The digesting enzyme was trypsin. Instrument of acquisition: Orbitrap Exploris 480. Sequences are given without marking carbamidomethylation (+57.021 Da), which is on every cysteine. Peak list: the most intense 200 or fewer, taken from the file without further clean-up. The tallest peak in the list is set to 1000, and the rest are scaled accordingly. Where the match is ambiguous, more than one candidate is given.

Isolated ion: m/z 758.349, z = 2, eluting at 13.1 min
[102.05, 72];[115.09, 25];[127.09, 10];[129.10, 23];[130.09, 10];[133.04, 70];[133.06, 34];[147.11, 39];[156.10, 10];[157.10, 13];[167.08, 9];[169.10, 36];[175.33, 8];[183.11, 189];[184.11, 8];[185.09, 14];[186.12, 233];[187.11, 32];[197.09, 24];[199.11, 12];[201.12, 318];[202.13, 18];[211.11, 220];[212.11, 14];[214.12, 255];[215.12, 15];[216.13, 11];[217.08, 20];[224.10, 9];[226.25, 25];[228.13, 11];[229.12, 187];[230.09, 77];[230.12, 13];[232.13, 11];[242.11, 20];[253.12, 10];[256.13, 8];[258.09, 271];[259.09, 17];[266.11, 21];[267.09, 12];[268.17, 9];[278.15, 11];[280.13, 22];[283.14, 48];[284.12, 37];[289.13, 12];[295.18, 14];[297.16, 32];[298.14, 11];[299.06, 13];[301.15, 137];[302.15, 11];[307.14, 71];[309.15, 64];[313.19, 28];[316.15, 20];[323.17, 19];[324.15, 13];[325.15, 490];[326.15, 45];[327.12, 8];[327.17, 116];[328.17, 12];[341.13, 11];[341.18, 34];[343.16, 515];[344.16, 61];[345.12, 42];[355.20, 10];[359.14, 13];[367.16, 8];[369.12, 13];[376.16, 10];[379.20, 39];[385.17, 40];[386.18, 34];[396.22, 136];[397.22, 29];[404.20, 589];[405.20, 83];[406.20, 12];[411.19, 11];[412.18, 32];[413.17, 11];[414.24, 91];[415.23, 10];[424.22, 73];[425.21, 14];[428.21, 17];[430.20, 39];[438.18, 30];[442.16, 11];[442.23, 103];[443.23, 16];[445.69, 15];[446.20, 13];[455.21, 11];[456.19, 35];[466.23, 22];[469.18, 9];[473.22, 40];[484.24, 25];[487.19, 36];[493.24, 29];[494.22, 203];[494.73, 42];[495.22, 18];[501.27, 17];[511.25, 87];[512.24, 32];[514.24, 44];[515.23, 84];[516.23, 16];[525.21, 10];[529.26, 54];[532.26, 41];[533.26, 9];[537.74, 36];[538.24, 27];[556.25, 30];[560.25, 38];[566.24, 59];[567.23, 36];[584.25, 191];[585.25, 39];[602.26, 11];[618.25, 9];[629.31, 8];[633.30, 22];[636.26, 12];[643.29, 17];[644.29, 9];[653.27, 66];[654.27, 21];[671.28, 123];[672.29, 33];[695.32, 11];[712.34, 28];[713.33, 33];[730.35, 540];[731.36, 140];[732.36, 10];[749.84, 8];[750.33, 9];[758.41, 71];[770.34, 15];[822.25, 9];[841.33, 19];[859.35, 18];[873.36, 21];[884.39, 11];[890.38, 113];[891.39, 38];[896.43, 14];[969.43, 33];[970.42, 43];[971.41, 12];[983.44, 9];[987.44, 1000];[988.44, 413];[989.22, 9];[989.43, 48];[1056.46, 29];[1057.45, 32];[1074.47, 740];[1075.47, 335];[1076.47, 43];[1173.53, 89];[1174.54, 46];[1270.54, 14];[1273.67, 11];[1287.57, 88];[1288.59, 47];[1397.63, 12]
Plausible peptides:
1) EVNVSPCPTQPCK (prob. 99%)
PTMs: only the fixed ones | Molecular formula: C62H102N18O22S2 | Theoretical neutral mass: 1514.6857 Da | Explained intensity: 81% | Measured neutral mass: 1514.683 Da | Stretches of unproven order: E1-V2
Ion assignments: {"102.05": "a1", "129.10": "y1-H2O", "130.09": "y1-NH3", "133.04": "imm C(cam)", "147.11": "y1", "157.10": "internal-SP-CO", "167.08": "internal-SP-H2O", "169.10": "internal-VS-H2O", "185.09": "internal-SP", "186.12": "internal-VN-CO", "187.11": "internal-VS", "199.11": "internal-PT", "201.12": "a2", "202.13": "a2 iso1", "211.11": "b2-H2O", "212.11": "b2-H2O iso1", "214.12": "internal-VN", "215.12": "internal-VN iso1", "229.12": "b2", "230.09": "internal-PC-CO", "230.12": "b2 iso1", "258.09": "internal-PC", "259.09": "internal-PC iso1", "283.14": "internal-NVS-H2O", "289.13": "y2-H2O", "301.15": "internal-NVS", "302.15": "internal-NVS iso1", "307.14": "y2", "309.15": "internal-PTQ-H2O", "313.19": "internal-VNV", "325.15": "b3-H2O", "326.15": "b3-H2O iso1", "327.17": "internal-PTQ", "328.17": "internal-PTQ iso1", "343.16": "b3", "344.16": "b3 iso1", "345.12": "internal-SPC", "386.18": "y3-H2O", "404.20": "y3", "405.20": "y3 iso1", "414.24": "a4", "424.22": "b4-H2O", "442.23": "b4", "443.23": "b4 iso1", "445.69": "y7++", "446.20": "y7++ iso1", "456.19": "internal-PCPT", "487.19": "internal-CPTQ", "494.22": "y8++", "494.73": "y8++ iso1", "501.27": "a5", "511.25": "b5-H2O", "514.24": "y4-H2O", "515.23": "y4-NH3", "516.23": "y4-NH3 iso1", "529.26": "b5", "532.26": "y4", "533.26": "y4 iso1", "537.74": "y9++", "538.24": "y9++ iso1", "584.25": "internal-PCPTQ", "585.25": "internal-PCPTQ iso1", "633.30": "y5", "712.34": "y6-H2O", "713.33": "y6-NH3", "730.35": "y6", "731.36": "y6 iso1", "732.36": "y6 iso2", "749.84": "p-NH3++", "873.36": "y7-NH3", "890.38": "y7", "891.39": "y7 iso1", "969.43": "y8-H2O", "987.44": "y8", "988.44": "y8 iso1", "1056.46": "y9-H2O", "1057.45": "y9-H2O iso1", "1074.47": "y9", "1075.47": "y9 iso1", "1076.47": "y9 iso2", "1173.53": "y10", "1174.54": "y10 iso1", "1287.57": "y11"}